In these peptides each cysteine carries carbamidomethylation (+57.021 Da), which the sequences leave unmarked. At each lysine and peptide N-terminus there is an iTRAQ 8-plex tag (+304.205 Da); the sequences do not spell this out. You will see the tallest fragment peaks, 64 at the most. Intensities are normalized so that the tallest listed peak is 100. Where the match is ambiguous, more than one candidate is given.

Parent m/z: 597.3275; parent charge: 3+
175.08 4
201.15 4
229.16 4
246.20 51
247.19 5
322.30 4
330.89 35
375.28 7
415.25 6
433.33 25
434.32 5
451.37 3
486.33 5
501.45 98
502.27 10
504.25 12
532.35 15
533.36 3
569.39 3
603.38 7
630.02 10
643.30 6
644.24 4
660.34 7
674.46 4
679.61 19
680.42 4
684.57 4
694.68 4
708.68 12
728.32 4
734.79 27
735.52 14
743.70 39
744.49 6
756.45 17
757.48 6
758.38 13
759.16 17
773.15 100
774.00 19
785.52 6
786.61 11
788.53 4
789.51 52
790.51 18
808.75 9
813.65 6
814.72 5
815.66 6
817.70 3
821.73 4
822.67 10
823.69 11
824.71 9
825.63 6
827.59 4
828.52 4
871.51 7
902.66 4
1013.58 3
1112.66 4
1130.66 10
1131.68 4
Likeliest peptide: QVAADLLDREEAR (firm, 99%)
Mods: only the fixed ones
Molecular formula: C68[13C]7H128N23[15N]O26
Theoretical neutral mass: 1788.9637 Da
Mass error: -1.7 ppm
Intensity explained: 64%
From protein: Protein FRA10AC1 homolog (Fra10ac1, Q5FVF1)
Measured neutral mass: 1788.961 Da
Peak labels: 175.08 [y1] | 246.20 [y2] | 375.28 [y3] | 504.25 [y4] | 660.34 [y5] | 330.89 [y5++] | 501.45 [y8++] | 630.02 [y11++] | 679.61 [y12++] | 433.33 [b1] | 532.35 [b2] | 603.38 [b3] | 674.46 [b4] | 789.51 [b5] | 902.66 [b6] | 1130.66 [b8] | 708.68 [b10++] | 773.15 [b11++] | 808.75 [b12++] | 229.16 [y2-NH3] | 486.33 [y4-H2O] | 643.30 [y5-NH3] | 758.38 [y6-NH3] | 1112.66 [b8-H2O] | 434.32 [b1 iso1] | 533.36 [b2 iso1] | 790.51 [b5 iso1] | 1131.68 [b8 iso1]

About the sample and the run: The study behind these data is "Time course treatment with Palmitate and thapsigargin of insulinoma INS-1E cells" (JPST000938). The specimen is from Rattus rattus. Enzyme: trypsin. Fragmentation by CID; spectra measured on LTQ Orbitrap Velos. Expect fragment mass errors of up to 0.5 m/z.